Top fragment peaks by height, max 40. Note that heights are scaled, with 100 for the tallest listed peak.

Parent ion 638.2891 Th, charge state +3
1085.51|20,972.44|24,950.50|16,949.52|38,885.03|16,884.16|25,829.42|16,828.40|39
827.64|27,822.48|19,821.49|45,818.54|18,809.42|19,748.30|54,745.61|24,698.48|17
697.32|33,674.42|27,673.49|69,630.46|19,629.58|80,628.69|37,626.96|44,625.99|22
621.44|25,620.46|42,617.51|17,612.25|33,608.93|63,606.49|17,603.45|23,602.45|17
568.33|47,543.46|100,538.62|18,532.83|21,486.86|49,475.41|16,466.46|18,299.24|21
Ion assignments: y5 at 568.33, y6 at 697.32, y7 at 828.40, b7 at 809.42, b8 at 972.44, b8++ at 486.86, b9 at 1085.51, b9++ at 543.46, b10++ at 608.93, b11++ at 673.49, b13++ at 745.61, b15++ at 884.16, y6 13C at 698.48, y7 13C at 829.42
Assignment: HPVSMEQYLMEGSYNK
Est. probability: 0.90
Modifications: none
Chemical formula: C83H125N21O27S2
Theoretical neutral mass: 1911.8495 Da
Error: -2.1 ppm
Bond coverage: 7 of 15
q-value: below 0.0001
Precursor neutral mass: 1911.845 Da

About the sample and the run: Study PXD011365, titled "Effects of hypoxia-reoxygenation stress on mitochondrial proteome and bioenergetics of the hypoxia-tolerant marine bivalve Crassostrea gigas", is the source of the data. The sample comes from Magallana gigas. The sample: material: gill mitochondria; extract: phosphoprotein-enriched mitochondrial proteins. Digestion enzyme: trypsin. MS2 resolution: low (0.5 m/z tolerance).